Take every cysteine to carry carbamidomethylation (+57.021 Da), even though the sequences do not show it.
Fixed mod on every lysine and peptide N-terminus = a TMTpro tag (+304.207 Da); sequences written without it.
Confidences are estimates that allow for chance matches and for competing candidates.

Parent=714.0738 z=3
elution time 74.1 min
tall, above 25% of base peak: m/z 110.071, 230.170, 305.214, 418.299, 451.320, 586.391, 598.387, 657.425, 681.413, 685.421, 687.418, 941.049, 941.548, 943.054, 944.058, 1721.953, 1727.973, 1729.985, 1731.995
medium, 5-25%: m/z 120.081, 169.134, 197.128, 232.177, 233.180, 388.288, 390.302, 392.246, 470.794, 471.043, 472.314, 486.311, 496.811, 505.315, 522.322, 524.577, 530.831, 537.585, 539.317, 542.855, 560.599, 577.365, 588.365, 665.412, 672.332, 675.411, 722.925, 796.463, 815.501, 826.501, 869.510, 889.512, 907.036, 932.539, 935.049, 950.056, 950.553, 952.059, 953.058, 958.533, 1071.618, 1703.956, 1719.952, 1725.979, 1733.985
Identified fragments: 120.081 (Imm-F), 305.214 (intact tag), 392.246 (b1), 451.320 (y1), 486.311 (b3++), 539.317 (b2), 542.855 (b4++), 577.365 (b5-H3PO4++), 598.387 (y2), 681.413 (precursor-H3PO4+++), 685.421 (y3), 722.925 (b8-H3PO4++), 796.463 (b9-H3PO4++), 889.512 (y5), 958.533 (y6-H3PO4), 1071.618 (y7-H3PO4)
Possible peptides:
* SFKLS[Phospho]GFSFK, 0.99
Mass error: +2.1 ppm
Cleavages seen: 8 of 9
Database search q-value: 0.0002
From protein: Myristoylated alanine-rich C-kinase substrate (MARCKS, P29966)
Measured neutral mass: 2139.200 Da

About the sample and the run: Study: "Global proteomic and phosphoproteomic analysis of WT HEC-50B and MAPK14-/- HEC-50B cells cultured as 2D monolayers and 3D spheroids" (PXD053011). The origin of the sample is Homo sapiens. The sample: strain: HEC-50B; material: cells; time: 12 days culture; extract: phosphopeptides (Fe-NTA enrichment); mixed conditions: wild type and MAPK14 knockout, 2D monolayer and 3D spheroid; fraction: 4. The protein sample was treated with trypsin for digestion. The fragmentation method was HCD, and the measurements were made on Orbitrap Exploris 480.